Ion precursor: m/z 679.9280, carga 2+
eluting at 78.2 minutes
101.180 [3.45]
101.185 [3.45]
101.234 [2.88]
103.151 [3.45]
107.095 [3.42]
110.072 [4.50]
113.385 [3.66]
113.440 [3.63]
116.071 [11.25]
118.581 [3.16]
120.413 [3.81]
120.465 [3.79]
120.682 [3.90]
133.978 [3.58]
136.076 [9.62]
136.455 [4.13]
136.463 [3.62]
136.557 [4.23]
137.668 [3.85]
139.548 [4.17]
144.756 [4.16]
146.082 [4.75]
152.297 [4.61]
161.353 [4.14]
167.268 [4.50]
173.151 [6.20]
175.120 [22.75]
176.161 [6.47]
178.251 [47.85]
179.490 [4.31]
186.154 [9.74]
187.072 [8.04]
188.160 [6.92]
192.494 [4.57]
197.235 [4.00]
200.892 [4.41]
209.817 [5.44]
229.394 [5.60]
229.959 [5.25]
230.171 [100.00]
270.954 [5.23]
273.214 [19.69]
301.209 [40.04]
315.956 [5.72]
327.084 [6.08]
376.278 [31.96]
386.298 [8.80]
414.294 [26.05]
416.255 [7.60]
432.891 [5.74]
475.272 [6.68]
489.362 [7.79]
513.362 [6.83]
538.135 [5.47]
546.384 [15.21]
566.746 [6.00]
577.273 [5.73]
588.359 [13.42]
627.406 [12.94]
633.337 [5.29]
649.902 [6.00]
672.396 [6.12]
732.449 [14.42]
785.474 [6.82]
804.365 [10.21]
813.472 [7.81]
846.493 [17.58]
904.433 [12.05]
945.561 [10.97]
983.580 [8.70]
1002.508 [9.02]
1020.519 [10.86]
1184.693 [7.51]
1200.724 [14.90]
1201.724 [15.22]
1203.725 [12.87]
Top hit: [TMT6plex]-ALVNGEGLK[TMT6plex]
Certainty: almost certain, 99%
Modifications: a TMT 6/10/11-plex tag on the N-terminus and a TMT 6/10/11-plex tag on K9
Molecular formula: C55[13C]8H109N13[15N]2O17
Calculated monoisotopic mass: 1357.8335 Da
Mass error: +5.8 ppm
Share of listed intensity explained: 44%
Backbone bonds with an ion: 7 of 8
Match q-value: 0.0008
Protein's organism: Desulfitobacterium hafniense
Neutral mass: 1357.841 Da
Annotation: 230.171 intact tag | 273.214 a1 | 301.209 b1 | 376.278 y1 | 386.298 a2 | 414.294 b2 | 489.362 y2 | 513.362 b3 | 546.384 y3 | 627.406 b4 | 732.449 y5 | 785.474 a6 | 813.472 b6 | 846.493 y6 | 945.561 y7 | 983.580 b8

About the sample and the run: Sample organism: Desulfitobacterium hafniense DCB-2. Experimental condition: strain: DCB-2; material: cells; extract: OFF-Gel peptide fraction; fraction: 06. The proteins were cleaved with trypsin. Instrument = Orbitrap Fusion Lumos; fragmentation = HCD.